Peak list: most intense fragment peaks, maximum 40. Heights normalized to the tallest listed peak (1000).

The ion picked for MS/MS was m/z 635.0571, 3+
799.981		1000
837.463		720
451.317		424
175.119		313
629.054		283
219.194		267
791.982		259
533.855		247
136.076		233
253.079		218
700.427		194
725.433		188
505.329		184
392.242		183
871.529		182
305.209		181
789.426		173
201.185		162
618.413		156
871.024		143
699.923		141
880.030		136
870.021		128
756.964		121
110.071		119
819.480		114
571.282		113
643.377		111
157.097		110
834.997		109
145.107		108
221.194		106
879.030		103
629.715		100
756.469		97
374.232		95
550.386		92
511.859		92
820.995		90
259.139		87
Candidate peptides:
#1 (+304.21)-SILK(+304.21)P(+15.99)FGFLTR	0.30
#2 anything else	0.70
Measured neutral mass: 1902.149 Da
Peak labels:
799.981		1000 "?"
837.463		720 "?"
451.317		424 "?"
175.119		313 "y1"
629.054		283 "precursor-H2O^3"
219.194		267 "?"
791.982		259 "?"
533.855		247 "?"
136.076		233 "?"
253.079		218 "?"
700.427		194 "y9^2+i"
725.433		188 "?"
505.329		184 "b2"
392.242		183 "b1"
871.529		182 "?"
305.209		181 "?"
789.426		173 "?"
201.185		162 "?"
618.413		156 "b3"
871.024		143 "?"
699.923		141 "y9^2"
880.030		136 "?"
870.021		128 "?"
756.964		121 "y10^2+i"
110.071		119 "?"
819.480		114 "?"
571.282		113 "?"
643.377		111 "y8^2"
157.097		110 "?"
834.997		109 "?"
145.107		108 "?"
221.194		106 "?"
879.030		103 "?"
629.715		100 "?"
756.469		97 "y10^2"
374.232		95 "?"
550.386		92 "?"
511.859		92 "?"
820.995		90 "?"
259.139		87 "y2-NH3"

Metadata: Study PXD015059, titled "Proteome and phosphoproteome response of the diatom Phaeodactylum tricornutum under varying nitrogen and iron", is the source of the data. The sample originates from Phaeodactylum tricornutum. Experimental condition: material: cells. Digestion enzyme: trypsin. These spectra were measured on LTQ Orbitrap Velos.